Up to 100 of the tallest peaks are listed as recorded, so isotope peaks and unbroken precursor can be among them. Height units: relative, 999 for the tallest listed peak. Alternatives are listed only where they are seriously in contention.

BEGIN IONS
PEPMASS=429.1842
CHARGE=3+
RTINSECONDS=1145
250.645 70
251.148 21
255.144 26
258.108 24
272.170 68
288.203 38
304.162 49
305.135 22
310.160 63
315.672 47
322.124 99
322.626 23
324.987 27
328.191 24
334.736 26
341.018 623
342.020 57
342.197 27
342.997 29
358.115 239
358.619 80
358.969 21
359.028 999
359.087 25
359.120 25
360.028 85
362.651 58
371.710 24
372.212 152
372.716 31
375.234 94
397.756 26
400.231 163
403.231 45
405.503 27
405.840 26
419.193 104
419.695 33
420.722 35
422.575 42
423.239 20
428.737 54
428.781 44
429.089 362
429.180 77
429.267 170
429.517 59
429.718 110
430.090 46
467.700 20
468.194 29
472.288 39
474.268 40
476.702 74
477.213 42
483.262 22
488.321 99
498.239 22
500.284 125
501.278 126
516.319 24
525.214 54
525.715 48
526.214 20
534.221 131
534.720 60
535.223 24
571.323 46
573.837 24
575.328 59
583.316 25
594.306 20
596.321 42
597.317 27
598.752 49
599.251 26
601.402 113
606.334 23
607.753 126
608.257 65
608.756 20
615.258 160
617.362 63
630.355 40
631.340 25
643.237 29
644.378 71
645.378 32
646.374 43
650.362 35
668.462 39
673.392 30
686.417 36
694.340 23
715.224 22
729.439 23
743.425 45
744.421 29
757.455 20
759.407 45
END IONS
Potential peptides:
* AFDDLDAPVER and a calcium ion in place of two protons (+37.947 Da), position not fixed by the fragments | 0.90
Neutral mass: 1284.531 Da
What each peak is:
* 250.645 = y4^2+
* 251.148 = y4^2+ isotope
* 304.162 = y2
* 362.651 = y6^2+
* 403.231 = y3
* 405.503 = y10^3+
* 405.840 = y10^3+ isotope
* 419.193 = y7^2+
* 419.695 = y7^2+ isotope
* 467.700 = y8-18^2+
* 468.194 = y8-17^2+
* 476.702 = y8^2+
* 483.262 = y4-17
* 500.284 = y4
* 525.214 = y9-18^2+
* 525.715 = y9-18^2+ isotope
* 526.214 = y9-18^2+ 2nd isotope
* 534.221 = y9^2+
* 534.720 = y9^2+ isotope
* 535.223 = y9^2+ 2nd isotope
* 571.323 = y5
* 598.752 = y10-18^2+
* 599.251 = y10-18^2+ isotope
* 607.753 = y10^2+
* 608.257 = y10^2+ isotope
* 608.756 = y10^2+ 2nd isotope
* 715.224 = b6

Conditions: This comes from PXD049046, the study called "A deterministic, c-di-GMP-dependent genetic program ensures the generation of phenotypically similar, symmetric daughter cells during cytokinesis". The sample comes from Myxococcus xanthus. Sample details: material: cells; treatment: biotin 100 µM and cephalexin 35 µg/ml; time: 4 h; medium: 1% CTT liquid medium; extract: streptavidin enrichment of biotinylated proteins, on-bead tryptic digest. Protein cleavage by trypsin. The fragmentation method was HCD, and the measurements were made on Orbitrap Exploris 480.